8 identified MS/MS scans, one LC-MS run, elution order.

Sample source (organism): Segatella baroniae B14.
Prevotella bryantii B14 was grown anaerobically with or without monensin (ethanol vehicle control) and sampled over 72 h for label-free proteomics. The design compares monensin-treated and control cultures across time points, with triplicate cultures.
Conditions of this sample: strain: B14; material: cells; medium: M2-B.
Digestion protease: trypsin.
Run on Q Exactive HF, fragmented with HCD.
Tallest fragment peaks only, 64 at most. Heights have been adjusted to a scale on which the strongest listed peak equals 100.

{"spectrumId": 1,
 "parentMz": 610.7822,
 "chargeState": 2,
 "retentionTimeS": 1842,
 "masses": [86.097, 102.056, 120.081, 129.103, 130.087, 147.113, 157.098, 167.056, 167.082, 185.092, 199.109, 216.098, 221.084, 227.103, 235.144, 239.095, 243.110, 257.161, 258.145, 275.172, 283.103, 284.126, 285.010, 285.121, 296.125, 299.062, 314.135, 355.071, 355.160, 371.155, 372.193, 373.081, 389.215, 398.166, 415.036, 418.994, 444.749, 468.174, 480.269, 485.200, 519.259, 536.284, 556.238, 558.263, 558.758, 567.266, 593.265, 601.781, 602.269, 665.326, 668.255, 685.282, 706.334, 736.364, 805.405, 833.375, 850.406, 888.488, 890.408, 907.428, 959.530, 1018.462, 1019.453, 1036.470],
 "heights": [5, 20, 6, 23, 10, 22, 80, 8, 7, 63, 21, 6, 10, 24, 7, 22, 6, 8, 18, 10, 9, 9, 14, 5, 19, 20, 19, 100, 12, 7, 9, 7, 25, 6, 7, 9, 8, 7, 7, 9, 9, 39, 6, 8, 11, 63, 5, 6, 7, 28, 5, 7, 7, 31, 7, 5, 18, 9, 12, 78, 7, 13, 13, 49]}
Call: SPEGNAEFNQK (prob. 0.99)
Molecular formula: C51H77N15O20
Matched intensity: 73%
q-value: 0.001
Observed mass: 1219.550 Da
Specificity: one end was not made by the enzyme
Residues whose order the peaks leave open: none
Annotation: 157.098 -> a(2) | 907.428 -> y(8) | 185.092 -> b(2) | 567.266 -> y(10)^2+ | 1036.470 -> y(9) | 536.284 -> y(4) | 736.364 -> y(6) | 665.326 -> y(5) | 389.215 -> y(3) | 227.103 -> int PE | 129.103 -> y(1)-18 | 147.113 -> y(1) | 199.109 -> int PE-28 | 102.056 -> imm E | 314.135 -> b(3) | 296.125 -> b(3)-18 | 258.145 -> y(2)-17 | 850.406 -> y(7) | 1019.453 -> y(9)-17 | 1018.462 -> y(9)-18 | 890.408 -> y(8)-17 | 558.758 -> y(10)-17^2+ | 130.087 -> y(1)-17 | 275.172 -> y(2) | 519.259 -> y(4)-17 | 485.200 -> b(5) | 284.126 -> int PEG | 558.263 -> y(10)-18^2+ | 257.161 -> y(2)-18 | 468.174 -> b(5)-17 | 685.282 -> b(7) | 371.155 -> b(4) | 602.269 -> prec-17^2+ | 167.082 -> b(2)-18 | 556.238 -> b(6) | 243.110 -> int NQ | 601.781 -> prec-18^2+ | 120.081 -> imm F | 398.166 -> int PEGN | 668.255 -> b(7)-17 | 833.375 -> y(7)-17

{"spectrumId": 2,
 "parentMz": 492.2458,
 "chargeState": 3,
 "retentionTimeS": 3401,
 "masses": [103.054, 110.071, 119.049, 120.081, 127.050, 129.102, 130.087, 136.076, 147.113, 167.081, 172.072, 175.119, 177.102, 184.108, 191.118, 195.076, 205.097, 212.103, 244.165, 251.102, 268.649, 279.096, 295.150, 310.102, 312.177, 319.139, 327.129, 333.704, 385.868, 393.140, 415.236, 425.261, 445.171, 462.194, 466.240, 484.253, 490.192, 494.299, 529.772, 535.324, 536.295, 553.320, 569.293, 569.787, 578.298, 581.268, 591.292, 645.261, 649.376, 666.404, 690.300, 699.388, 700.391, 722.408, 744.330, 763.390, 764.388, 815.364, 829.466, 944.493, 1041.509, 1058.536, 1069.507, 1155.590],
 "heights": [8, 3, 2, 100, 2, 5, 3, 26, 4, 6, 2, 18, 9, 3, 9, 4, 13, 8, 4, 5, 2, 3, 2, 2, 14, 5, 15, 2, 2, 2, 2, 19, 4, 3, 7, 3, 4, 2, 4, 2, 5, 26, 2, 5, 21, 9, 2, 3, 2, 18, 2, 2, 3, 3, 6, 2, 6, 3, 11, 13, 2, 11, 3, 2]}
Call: FGNPNDYLQLHR at M+1 (prob. 0.99)
Molecular formula: C66H96N20O19
Matched intensity: 78%
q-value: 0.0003
Observed mass: 1473.716 Da (M+1 peak)
Residues whose order the peaks leave open: F1-G2
Annotation: 120.081 -> imm F | 553.320 -> y(4) | 136.076 -> imm Y | 578.298 -> y(9)^2+ | 425.261 -> y(3) | 175.119 -> y(1) | 666.404 -> y(5) | 327.129 -> int PND | 312.177 -> y(2) | 944.493 -> y(7) | 205.097 -> b(2) | 1058.536 -> y(8) | 829.466 -> y(6) | 177.102 -> a(2) | 212.103 -> int NP | 536.295 -> y(4)-17 | 319.139 -> b(3) | 569.787 -> y(9)-17^2+ | 251.102 -> int DY-28 | 490.192 -> int PNDY | 529.772 -> y(8)^2+ | 645.261 -> b(6) | 110.071 -> imm H | 184.108 -> int NP-28 | 279.096 -> int DY | 1155.590 -> y(9) | 1041.509 -> y(8)-17 | 295.150 -> y(2)-17 | 415.236 -> y(6)^2+ | 172.072 -> int GN | 393.140 -> int NDY | 333.704 -> y(5)^2+ | 268.649 -> y(4)-17^2+ | 569.293 -> y(9)-18^2+ | 649.376 -> y(5)-17 | 385.868 -> y(9)^3+

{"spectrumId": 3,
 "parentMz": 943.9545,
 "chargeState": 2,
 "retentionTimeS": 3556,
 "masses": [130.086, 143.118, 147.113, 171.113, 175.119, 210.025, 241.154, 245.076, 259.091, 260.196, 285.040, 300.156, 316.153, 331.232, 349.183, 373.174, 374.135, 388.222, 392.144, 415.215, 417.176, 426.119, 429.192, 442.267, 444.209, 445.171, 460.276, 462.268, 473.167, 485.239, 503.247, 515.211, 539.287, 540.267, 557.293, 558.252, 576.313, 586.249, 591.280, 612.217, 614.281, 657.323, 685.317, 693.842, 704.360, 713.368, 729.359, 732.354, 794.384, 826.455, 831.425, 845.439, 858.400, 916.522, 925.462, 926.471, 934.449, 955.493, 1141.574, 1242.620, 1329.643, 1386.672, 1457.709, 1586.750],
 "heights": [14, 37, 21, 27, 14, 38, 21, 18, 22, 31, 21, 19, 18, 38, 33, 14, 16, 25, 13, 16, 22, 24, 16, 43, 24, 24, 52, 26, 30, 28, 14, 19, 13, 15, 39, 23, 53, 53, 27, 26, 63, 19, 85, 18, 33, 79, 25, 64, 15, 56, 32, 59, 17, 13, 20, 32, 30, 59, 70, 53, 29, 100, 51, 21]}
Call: GLEEAGSTWELHNLSSR at M+1 (prob. 0.99)
Molecular formula: C80H124N24O29
Matched intensity: 42%
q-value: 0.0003
Observed mass: 1885.894 Da (M+1 peak)
Residues whose order the peaks leave open: G1-L2
Annotation: 1386.672 -> y(12) | 713.368 -> y(6) | 1141.574 -> y(9) | 955.493 -> y(8) | 826.455 -> y(7) | 576.313 -> y(5) | 1242.620 -> y(10) | 1457.709 -> y(13) | 143.118 -> a(2) | 349.183 -> y(3) | 934.449 -> prec-18^2+ | 1329.643 -> y(11) | 171.113 -> b(2) | 462.268 -> y(4) | 729.359 -> y(13)^2+ | 417.176 -> int TWE | 259.091 -> int EE | 1586.750 -> y(14) | 300.156 -> b(3) | 693.842 -> y(12)^2+ | 858.400 -> y(15)^2+ | 429.192 -> b(4) | 175.119 -> y(1)

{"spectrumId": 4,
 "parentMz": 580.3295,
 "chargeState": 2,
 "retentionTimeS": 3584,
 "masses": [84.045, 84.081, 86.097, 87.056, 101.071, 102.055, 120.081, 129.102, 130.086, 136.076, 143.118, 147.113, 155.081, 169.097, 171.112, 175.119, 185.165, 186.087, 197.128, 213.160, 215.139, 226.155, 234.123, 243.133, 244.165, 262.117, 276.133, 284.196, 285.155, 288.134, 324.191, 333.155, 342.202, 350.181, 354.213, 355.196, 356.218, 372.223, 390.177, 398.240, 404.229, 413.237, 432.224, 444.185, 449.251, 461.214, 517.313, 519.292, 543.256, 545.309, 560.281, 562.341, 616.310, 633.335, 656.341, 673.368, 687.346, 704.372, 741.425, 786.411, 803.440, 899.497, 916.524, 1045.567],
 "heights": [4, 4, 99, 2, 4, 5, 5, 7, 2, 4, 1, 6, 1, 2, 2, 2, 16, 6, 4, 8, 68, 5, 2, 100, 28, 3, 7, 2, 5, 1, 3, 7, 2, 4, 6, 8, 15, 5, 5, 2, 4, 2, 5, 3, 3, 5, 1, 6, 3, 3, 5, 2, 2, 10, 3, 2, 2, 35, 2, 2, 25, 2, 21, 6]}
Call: IEIVANFQPK at M+1 (prob. 0.99)
Molecular formula: C54H87N13O15
Matched intensity: 92%
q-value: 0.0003
Observed mass: 1158.644 Da (M+1 peak)
Residues whose order the peaks leave open: none
Annotation: 243.133 -> b(2) | 86.097 -> imm L/I | 215.139 -> a(2) | 704.372 -> y(6) | 244.165 -> y(2) | 803.440 -> y(7) | 916.524 -> y(8) | 185.165 -> int IV-28 | 356.218 -> b(3) | 633.335 -> y(5) | 355.196 -> y(3)-17 | 213.160 -> int IV | 333.155 -> int ANF | 276.133 -> int FQ | 129.102 -> y(1)-18 | 519.292 -> y(4) | 186.087 -> int AN | 354.213 -> y(3)-18 | 147.113 -> y(1) | 1045.567 -> y(9) | 461.214 -> int ANFQ | 285.155 -> int VAN | 372.223 -> y(3) | 120.081 -> imm F | 226.155 -> y(2)-18 | 102.055 -> imm E | 390.177 -> int NFQ | 432.224 -> int VANF | 84.081 -> imm K-17 | 84.045 -> imm E-18 | 101.071 -> imm Q | 262.117 -> int NF | 324.191 -> int EIV-18 | 171.112 -> int VA | 342.202 -> int EIV | 687.346 -> y(6)-17 | 234.123 -> int NF-28 | 130.086 -> y(1)-17 | 284.196 -> int IVA | 616.310 -> y(5)-17 | 87.056 -> imm N | 398.240 -> int IVAN | 413.237 -> int EIVA | 899.497 -> y(8)-17 | 786.411 -> y(7)-17 | 143.118 -> int VA-28

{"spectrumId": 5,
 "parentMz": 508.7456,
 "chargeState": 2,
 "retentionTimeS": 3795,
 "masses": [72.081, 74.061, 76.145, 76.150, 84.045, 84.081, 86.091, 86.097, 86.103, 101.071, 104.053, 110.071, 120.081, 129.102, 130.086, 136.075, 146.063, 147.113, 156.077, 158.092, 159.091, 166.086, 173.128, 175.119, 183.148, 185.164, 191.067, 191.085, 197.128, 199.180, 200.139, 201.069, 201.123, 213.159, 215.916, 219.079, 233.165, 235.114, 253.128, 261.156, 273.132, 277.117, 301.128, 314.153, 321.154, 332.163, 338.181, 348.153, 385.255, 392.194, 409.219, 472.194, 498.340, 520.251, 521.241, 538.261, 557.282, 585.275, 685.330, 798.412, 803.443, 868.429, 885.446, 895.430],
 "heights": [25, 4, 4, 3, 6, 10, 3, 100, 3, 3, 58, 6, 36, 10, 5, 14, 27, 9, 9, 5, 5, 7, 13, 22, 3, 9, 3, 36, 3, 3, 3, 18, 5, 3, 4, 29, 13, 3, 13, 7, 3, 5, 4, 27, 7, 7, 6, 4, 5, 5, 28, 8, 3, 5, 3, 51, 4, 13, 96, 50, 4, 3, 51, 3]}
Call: MSLFEAYR (prob. 0.99)
Molecular formula: C46H69N11O13S
Matched intensity: 73%
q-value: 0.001
Observed mass: 1015.477 Da
Specificity: one end was not made by the enzyme
Residues whose order the peaks leave open: none
Annotation: 86.097 -> imm L/I | 685.330 -> y(5) | 104.053 -> imm M | 885.446 -> y(7) | 538.261 -> y(4) | 798.412 -> y(6) | 120.081 -> imm F | 191.085 -> a(2) | 219.079 -> b(2) | 409.219 -> y(3) | 314.153 -> b(3)-18 | 175.119 -> y(1) | 201.069 -> b(2)-18 | 136.075 -> imm Y | 173.128 -> int SL-28 | 321.154 -> y(2)-17 | 332.163 -> b(3) | 338.181 -> y(2) | 84.045 -> imm E-18 | 520.251 -> y(4)-18 | 277.117 -> int FE | 158.092 -> y(1)-17 | 392.194 -> y(3)-17 | 201.123 -> int SL | 348.153 -> int FEA

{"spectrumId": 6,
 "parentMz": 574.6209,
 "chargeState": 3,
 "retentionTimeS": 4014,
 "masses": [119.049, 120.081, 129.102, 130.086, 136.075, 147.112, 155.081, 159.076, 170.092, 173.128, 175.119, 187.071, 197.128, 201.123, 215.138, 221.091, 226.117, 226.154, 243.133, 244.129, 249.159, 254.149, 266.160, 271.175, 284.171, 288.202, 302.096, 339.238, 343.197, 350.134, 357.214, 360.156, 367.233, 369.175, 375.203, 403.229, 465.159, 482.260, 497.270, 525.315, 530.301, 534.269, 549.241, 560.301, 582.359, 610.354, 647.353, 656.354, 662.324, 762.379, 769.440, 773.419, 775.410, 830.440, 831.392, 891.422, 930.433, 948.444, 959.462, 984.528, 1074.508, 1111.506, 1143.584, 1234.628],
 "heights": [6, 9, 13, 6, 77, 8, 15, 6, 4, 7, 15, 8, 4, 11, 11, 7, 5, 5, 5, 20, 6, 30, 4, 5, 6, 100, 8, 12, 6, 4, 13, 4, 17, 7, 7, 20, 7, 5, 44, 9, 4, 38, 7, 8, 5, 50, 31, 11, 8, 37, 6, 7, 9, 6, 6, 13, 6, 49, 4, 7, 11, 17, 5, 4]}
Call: KDPGVIYGEDLMDIR at M+1 (prob. 0.99)
Molecular formula: C75H121N19O25S
Matched intensity: 74%
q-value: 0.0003
Observed mass: 1720.841 Da (M+1 peak)
Residues whose order the peaks leave open: K1-D2, P3-V5
Annotation: 288.202 -> y(2) | 136.075 -> imm Y | 610.354 -> b(6) | 948.444 -> y(8) | 497.270 -> b(5) | 534.269 -> y(4) | 762.379 -> y(6) | 647.353 -> y(5) | 254.149 -> int PGV | 244.129 -> b(2) | 403.229 -> y(3) | 367.233 -> int PGVI | 1111.506 -> y(9) | 175.119 -> y(1) | 155.081 -> int PG | 891.422 -> y(7) | 1074.508 -> b(10) | 302.096 -> int GED | 187.071 -> int GE | 221.091 -> int YG | 773.419 -> b(7) | 369.175 -> int DPGV | 465.159 -> int YGED | 930.433 -> y(8)-18 | 830.440 -> b(8) | 159.076 -> int GE-28 | 271.175 -> y(2)-17 | 582.359 -> a(6) | 226.117 -> b(2)-18 | 350.134 -> int YGE | 360.156 -> int DLM

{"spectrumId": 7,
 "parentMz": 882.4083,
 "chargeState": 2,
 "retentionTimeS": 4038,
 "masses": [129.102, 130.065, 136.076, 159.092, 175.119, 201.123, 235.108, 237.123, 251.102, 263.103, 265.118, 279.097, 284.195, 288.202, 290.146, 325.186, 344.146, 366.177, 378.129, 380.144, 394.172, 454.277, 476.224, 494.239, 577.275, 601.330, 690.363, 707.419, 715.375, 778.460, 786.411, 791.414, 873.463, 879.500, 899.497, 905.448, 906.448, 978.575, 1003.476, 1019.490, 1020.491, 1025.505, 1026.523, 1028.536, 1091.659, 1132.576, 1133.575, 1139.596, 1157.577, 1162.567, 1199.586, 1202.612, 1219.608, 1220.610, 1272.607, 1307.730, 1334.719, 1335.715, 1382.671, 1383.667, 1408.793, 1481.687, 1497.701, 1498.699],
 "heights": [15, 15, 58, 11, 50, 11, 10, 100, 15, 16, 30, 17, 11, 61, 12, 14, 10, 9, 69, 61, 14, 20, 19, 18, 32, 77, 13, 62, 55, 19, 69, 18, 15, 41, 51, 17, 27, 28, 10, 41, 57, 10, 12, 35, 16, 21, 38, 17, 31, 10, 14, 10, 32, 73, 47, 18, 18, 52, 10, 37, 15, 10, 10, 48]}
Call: TYDYSLNNTLTWDR at M+2 (prob. 0.99)
Molecular formula: C78H112N20O27
Matched intensity: 43%
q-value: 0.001
Observed mass: 1762.802 Da (M+2 peak)
Residues whose order the peaks leave open: T1-Y2
Annotation: 237.123 -> a(2) | 1220.610 -> y(10) isotope | 380.144 -> b(3) | 136.076 -> imm Y | 1020.491 -> y(8) isotope | 175.119 -> y(1) | 1498.699 -> y(12) isotope | 1019.490 -> y(8) | 1133.575 -> y(9) isotope | 1383.667 -> y(11) isotope | 577.275 -> y(4) | 1219.608 -> y(10) | 265.118 -> b(2) | 906.448 -> y(7) isotope | 1132.576 -> y(9) | 476.224 -> y(3) | 791.414 -> y(6) | 905.448 -> y(7) | 690.363 -> y(5) | 290.146 -> y(2) | 159.092 -> imm W | 1382.671 -> y(11) | 1497.701 -> y(12)

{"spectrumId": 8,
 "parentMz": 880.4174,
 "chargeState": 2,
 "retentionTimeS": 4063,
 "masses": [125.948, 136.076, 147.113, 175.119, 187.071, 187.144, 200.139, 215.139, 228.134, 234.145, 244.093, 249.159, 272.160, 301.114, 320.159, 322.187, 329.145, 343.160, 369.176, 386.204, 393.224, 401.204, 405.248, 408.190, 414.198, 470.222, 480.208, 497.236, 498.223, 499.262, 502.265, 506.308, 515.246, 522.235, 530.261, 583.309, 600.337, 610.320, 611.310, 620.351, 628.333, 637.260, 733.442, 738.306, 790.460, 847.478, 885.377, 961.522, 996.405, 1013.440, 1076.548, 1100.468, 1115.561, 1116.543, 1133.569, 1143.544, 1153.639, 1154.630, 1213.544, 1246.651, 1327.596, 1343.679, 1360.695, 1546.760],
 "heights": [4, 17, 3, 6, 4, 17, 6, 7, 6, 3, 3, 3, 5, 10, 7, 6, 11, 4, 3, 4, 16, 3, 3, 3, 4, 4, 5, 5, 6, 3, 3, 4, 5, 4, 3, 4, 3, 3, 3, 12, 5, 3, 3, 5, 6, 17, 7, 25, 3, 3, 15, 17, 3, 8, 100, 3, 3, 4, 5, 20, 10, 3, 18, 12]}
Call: VGYINLSQFTDNC(pam)SK (prob. 0.90)
Molecular formula: C76H118N20O26S
Matched intensity: 18%
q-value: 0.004
Observed mass: 1758.820 Da
Residues whose order the peaks leave open: V1-Y3
Annotation: 136.076 -> imm Y | 1100.468 -> y(9) | 1327.596 -> y(11) | 885.377 -> y(7) | 320.159 -> b(3) | 738.306 -> y(6) | 1213.544 -> y(10) | 522.235 -> y(4) | 234.145 -> y(2) | 530.261 -> b(5)-17 | 147.113 -> y(1) | 408.190 -> y(3) | 996.405 -> y(8)-17 | 1013.440 -> y(8) | 637.260 -> y(5)